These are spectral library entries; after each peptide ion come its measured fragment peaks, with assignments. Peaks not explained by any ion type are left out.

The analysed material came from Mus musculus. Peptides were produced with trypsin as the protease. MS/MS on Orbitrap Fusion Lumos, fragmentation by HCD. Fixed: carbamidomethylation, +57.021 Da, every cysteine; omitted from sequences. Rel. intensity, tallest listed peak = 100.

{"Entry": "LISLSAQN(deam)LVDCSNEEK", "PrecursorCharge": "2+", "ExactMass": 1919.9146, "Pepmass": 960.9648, "ions": [[129.102, 15, "y1-H2O+"], [130.085, 10, "y1-NH3+"], [147.112, 28, "y1+"], [199.180, 58, "a2+"], [227.175, 54, "b2+"], [258.144, 24, "y2-H2O+"], [296.196, 52, "b3-H2O+"], [314.207, 34, "b3+"], [405.199, 14, "y3+"], [409.283, 25, "b4-H2O+"], [606.274, 16, "y5+"], [766.301, 38, "y6+"], [881.330, 91, "y7+"], [980.399, 76, "y8+"], [1093.492, 34, "y9+"], [1208.513, 100, "y10+"], [1319.541, 27, "y11-NH3+"], [1336.568, 16, "y11+"], [1407.601, 17, "y12+"], [1494.643, 20, "y13+"]]}
Confidence: confident, 99%

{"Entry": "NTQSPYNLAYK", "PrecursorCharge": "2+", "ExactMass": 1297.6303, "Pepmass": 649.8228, "ions": [[129.102, 35, "y1-H2O+"], [130.086, 11, "y1-NH3+"], [136.075, 15, "immonium Y"], [147.112, 22, "y1+"], [188.102, 39, "a2+"], [198.086, 15, "b2-H2O+"], [199.070, 12, "b2-NH3+"], [216.097, 46, "b2+"], [230.112, 10, "internal TQ"], [310.175, 21, "y2+"], [326.146, 18, "b3-H2O+"], [327.129, 14, "b3-NH3+"], [344.155, 13, "b3+"], [375.164, 21, "internal PYN"], [381.213, 17, "y3+"], [434.732, 23, "y7++"], [488.251, 11, "internal PYNL"], [494.296, 10, "y4+"], [533.274, 23, "y9-H2O++"], [559.286, 12, "internal PYNLA"], [608.344, 16, "y5+"], [771.408, 14, "y6+"], [868.457, 100, "y7+"], [955.490, 84, "y8+"], [1066.525, 25, "y9-NH3+"], [1083.540, 28, "y9+"]]}
Confidence: confident, 99%